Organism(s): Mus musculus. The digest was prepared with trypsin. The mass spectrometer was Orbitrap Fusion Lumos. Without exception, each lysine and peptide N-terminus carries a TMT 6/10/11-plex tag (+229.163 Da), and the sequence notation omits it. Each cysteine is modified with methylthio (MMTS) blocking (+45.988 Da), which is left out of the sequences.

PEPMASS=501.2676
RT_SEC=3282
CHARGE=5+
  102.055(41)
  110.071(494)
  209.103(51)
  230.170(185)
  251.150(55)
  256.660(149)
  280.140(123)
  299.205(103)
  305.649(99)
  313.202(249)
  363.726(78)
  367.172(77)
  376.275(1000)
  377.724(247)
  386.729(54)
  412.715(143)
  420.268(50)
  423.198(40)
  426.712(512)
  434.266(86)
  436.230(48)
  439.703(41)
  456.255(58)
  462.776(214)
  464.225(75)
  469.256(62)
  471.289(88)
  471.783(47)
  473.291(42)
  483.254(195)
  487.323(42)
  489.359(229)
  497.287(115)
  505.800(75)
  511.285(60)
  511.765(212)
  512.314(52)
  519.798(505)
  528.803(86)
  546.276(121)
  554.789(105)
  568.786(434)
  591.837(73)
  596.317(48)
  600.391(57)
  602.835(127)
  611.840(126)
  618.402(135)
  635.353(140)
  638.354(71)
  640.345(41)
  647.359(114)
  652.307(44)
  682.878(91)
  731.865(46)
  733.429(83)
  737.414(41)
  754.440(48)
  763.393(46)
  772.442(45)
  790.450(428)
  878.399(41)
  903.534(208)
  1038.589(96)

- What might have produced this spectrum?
  RGS(ph)LELGNPSAAHLGDELK
ID confidence: very high, 99%

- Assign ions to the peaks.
  y1	376.28
b5++	426.71
b8-H3PO4++	519.80
imm(H)	110.07
b8++	568.79
y5	790.45
b4-H3PO4++	313.20
b5-H3PO4++	377.72
y2	489.36
b7-H3PO4++	462.78
b7++	511.77
y6	903.53
b6++	483.25
cleaved tag	230.17
b3-H3PO4++	256.66
y10++	635.35
y3	618.40
b10-H3PO4++	611.84
AAH internal	280.14
b11-H3PO4++	647.36
b3++	305.65
b8-H3PO4	1038.59
b12-H3PO4++	682.88
b6-H3PO4++	434.27
y4	733.43
SAAH internal	367.17
PSAAH internal	464.23
y9++	591.84
y11+++	456.26
y3-H2O	600.39
HL internal	251.15
b3-H3PO4	512.31
AH internal	209.10
b5-H3PO4	754.44
b12++	731.87
y5-H2O	772.44
imm(E)	102.06
HLGD internal	423.20

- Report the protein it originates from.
  Supervillin (Svil, Q8K4L3), residues 958 to 976.

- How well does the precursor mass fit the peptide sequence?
  From the calculated m/z, 501.2682, an error of -1.1 ppm follows.

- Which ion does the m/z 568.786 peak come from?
  What appears at m/z 568.786 is b8++, namely the first 8 residues (RGSLELGN), charge 2+.